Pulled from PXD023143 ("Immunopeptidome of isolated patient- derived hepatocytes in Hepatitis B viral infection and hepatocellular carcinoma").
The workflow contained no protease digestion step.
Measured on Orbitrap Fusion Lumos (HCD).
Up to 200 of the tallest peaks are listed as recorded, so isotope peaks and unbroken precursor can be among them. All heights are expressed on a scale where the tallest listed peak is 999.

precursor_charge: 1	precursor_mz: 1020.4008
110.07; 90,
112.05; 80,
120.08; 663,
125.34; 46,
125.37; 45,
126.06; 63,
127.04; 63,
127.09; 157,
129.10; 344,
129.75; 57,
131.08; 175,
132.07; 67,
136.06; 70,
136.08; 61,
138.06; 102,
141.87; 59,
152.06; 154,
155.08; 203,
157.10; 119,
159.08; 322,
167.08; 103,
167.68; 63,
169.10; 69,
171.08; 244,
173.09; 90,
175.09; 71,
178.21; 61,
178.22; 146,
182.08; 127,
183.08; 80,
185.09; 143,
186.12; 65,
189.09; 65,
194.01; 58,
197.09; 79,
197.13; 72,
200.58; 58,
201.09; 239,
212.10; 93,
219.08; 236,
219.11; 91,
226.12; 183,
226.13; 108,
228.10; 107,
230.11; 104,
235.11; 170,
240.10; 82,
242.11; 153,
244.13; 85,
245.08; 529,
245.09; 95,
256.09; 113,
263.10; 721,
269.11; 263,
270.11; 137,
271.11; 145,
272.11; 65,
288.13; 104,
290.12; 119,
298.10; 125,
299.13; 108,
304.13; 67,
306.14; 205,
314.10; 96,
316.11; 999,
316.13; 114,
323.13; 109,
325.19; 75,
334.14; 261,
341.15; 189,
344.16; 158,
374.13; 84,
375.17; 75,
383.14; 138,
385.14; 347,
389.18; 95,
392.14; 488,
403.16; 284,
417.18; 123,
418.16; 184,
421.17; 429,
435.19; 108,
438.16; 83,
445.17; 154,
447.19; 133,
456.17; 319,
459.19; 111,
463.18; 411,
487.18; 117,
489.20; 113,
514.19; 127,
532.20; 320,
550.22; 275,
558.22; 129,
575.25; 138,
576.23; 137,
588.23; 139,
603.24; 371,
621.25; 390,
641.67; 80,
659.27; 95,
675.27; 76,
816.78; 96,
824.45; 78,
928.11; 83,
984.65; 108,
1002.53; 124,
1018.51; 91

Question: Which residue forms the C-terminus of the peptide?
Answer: Y = tyrosine.

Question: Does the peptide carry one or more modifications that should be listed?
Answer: No.

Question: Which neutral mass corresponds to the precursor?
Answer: 1019.394 Da; that is (m/z − 1.00728) times 1.

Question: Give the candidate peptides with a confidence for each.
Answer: SAFDEAMSY 99%

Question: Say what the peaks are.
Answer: 182.08 = y1 +Y; 269.11 = y2 +S; 159.08 = b2 +SA; 306.14 = b3 +F; 421.17 = b4 +D; 550.22 = b5 +E; 621.25 = b6 +A; 403.16 = b4-H2O; 532.20 = b5-H2O; 603.24 = b6-H2O; 131.08 = a2; 272.11 = int(AMS-H2O); 290.12 = int(AMS); 298.10 = int(DEA-H2O); 316.11 = int(DEA); 334.14 = int(AFD); 374.13 = int(FDE-H2O); 392.14 = int(FDE); 463.18 = int(AFDE); 120.08 = Imm-F; 136.08 = Imm-Y

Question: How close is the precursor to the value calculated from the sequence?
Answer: Calculation gives m/z 1020.3979, hence an error of +2.9 ppm.